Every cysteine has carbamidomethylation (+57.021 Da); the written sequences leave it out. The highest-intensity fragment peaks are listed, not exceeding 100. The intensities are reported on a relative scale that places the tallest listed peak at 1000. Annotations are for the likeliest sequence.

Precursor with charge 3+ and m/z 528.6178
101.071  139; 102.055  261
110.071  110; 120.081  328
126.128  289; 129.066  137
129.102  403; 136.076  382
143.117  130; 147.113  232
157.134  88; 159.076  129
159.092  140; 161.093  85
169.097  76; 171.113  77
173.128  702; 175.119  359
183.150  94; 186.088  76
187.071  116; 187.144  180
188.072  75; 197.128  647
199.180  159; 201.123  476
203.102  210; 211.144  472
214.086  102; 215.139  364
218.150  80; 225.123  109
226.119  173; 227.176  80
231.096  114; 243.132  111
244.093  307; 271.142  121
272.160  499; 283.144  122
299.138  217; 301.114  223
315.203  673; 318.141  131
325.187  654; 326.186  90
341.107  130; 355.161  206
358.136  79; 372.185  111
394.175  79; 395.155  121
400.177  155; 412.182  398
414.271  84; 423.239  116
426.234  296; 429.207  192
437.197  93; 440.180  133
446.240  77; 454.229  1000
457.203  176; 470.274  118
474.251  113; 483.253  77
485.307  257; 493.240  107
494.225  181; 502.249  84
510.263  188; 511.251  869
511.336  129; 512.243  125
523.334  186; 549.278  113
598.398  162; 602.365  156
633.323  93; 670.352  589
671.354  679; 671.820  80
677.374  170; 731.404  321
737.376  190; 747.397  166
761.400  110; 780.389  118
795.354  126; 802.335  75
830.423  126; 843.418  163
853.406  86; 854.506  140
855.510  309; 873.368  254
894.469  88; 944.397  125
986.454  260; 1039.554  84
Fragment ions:
- y(1)+ +K, 147.113
- y(2)+ +A, 218.150
- y(3)+ +P, 315.203
- y(4)+ +V, 414.271
- y(5)+ +A, 485.307
- y(6)+ +I, 598.398
- y(13)++, 677.374
- b(2)+ +TE, 231.096
- b(7)+, 802.335
- b(8)+ +A, 873.368
- b(9)+ +L, 986.454
- y(1)-H2O+, 129.102
- y(2)-NH3+, 201.123
- a(2)+, 203.102
- Q immonium, 101.071
- E immonium, 102.055
Suggested sequence: TEQDRGDALIAVPAK
Certainty: 90%
Molecular formula: C67H114N20O24 | Share of listed intensity explained: 18% | Backbone bonds with an ion: 9 of 14 | Observed mass: 1582.832 Da

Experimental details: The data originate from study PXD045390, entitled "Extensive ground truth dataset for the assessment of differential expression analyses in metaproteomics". Proteolytic enzyme: trypsin. Which instrument and fragmentation? Orbitrap Exploris 480 and HCD.